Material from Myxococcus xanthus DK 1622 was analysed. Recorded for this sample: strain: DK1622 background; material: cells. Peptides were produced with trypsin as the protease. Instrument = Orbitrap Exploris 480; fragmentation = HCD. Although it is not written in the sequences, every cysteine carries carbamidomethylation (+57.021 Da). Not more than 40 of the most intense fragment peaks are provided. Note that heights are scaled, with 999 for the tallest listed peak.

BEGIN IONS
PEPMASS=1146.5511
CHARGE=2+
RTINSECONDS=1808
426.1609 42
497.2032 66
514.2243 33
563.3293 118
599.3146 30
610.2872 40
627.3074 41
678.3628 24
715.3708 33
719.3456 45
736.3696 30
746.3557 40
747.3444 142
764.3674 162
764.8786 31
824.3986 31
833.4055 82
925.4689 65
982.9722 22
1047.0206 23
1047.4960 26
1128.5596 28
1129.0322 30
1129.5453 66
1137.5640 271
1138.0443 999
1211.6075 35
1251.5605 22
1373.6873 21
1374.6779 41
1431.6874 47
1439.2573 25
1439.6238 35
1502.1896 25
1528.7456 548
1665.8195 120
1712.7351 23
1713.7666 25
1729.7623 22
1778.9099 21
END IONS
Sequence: QAGADAIHPGYGFLSEN(+0.98)AAFVR
Posterior probability: 98%
Monoisotopic mass: 2291.0971 Da; Error: -4.1 ppm; Cleavages seen: 11 of 21; Protein match: Propionyl-CoA carboxylase, alpha subunit (pccA, Q1DDA2); Location: 74-95; Protein's organism: Myxococcus xanthus; Precursor neutral mass: 2291.088 Da; Residues whose order the peaks leave open: Q1-A2, G3-A4, G12-E16, A18-R22
Peak annotations: y5+ (563.3293) | y6+ (678.3628) | y11+ (1211.6075) | y12+ (1374.6779) | y13+ (1431.6874) | y14+ (1528.7456) | y14++ (764.8786) | y15+ (1665.8195) | y15++ (833.4055) | y16+ (1778.9099) | y17++ (925.4689) | y18++ (982.9722) | y20++ (1047.0206) | b6+ (514.2243) | b7+ (627.3074) | b8+ (764.3674) | b17+ (1729.7623) | y15-H2O++ (824.3986) | b5-NH3+ (426.1609) | b6-NH3+ (497.2032) | b7-NH3+ (610.2872) | b8-H2O+ (746.3557) | b8-NH3+ (747.3444) | b17-NH3+ (1712.7351) | a7+ (599.3146) | a8+ (736.3696) | precursor-H2O++ (1137.5640) | precursor-NH3++ (1138.0443)